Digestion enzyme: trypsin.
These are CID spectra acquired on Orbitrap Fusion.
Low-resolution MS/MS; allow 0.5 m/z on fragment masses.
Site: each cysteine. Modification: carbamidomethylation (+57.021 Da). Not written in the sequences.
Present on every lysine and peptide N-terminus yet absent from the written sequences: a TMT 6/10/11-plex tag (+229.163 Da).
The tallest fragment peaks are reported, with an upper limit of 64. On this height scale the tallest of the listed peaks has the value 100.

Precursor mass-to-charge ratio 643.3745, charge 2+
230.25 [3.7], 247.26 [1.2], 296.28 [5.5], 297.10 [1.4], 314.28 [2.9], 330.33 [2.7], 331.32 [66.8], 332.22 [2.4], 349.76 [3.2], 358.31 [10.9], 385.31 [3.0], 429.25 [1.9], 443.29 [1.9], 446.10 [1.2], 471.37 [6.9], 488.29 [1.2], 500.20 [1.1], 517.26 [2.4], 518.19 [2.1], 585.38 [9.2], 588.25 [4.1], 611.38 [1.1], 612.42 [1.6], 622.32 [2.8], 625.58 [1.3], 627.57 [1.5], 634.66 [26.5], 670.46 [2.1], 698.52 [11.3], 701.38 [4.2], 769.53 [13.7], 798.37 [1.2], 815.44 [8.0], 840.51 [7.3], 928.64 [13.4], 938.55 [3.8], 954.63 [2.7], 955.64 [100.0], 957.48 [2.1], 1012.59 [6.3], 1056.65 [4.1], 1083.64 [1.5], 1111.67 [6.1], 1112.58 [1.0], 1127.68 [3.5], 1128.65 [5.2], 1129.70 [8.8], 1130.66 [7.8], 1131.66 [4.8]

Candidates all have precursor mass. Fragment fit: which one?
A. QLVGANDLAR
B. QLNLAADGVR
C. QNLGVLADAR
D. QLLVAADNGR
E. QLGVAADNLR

Answer: B

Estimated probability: 0.99
Marked peaks: 314.28 is y(3)-NH3, 330.33 is a(1), 331.32 is y(3), 358.31 is b(1), 471.37 is b(2), 517.26 is y(5), 585.38 is b(3), 588.25 is y(6), 634.66 is prec-H2O++, 670.46 is a(4), 698.52 is b(4), 701.38 is y(7), 769.53 is b(5), 815.44 is y(8), 840.51 is b(6), 928.64 is y(9), 938.55 is b(7)-NH3, 955.64 is b(7), 1012.59 is b(8), 1111.67 is b(9), 1112.58 is b(9) isotope